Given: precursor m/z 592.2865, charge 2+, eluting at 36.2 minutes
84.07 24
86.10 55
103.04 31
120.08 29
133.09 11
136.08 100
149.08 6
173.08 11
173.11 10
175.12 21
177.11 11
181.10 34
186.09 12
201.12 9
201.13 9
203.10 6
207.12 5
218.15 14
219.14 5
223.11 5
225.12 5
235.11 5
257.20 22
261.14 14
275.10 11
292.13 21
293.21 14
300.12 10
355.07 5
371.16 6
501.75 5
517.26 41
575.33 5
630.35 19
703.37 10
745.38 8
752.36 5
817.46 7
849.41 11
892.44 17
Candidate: YQFDLPSDAK
Match probability: 0.99
Matched intensity: 53%
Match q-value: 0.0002
Protein match: Clustered mitochondria protein homolog (LOC112293433, A0A2K1J799)
Measured neutral mass: 1182.558 Da
Assigned peaks:
84.07 24 ?
86.10 55 immonium L/I
103.04 31 ?
120.08 29 immonium F
133.09 11 ?
136.08 100 immonium Y
149.08 6 ?
173.08 11 ?
173.11 10 ?
175.12 21 ?
177.11 11 ?
181.10 34 ?
186.09 12 ?
201.12 9 y2-NH3
201.13 9 ?
203.10 6 ?
207.12 5 ?
218.15 14 y2
219.14 5 ?
223.11 5 ?
225.12 5 ?
235.11 5 ?
257.20 22 ?
261.14 14 ?
275.10 11 b2-NH3
292.13 21 b2
293.21 14 ?
300.12 10 PSD internal
355.07 5 ?
371.16 6 PSDA internal
501.75 5 y9-H2O++
517.26 41 y5
575.33 5 ?
630.35 19 y6
703.37 10 ?
745.38 8 y7
752.36 5 ?
817.46 7 ?
849.41 11 ?
892.44 17 y8

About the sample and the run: Recorded for this sample: organism: Physcomitrella patens. Protease for the digest: trypsin. Data acquired on Q Exactive.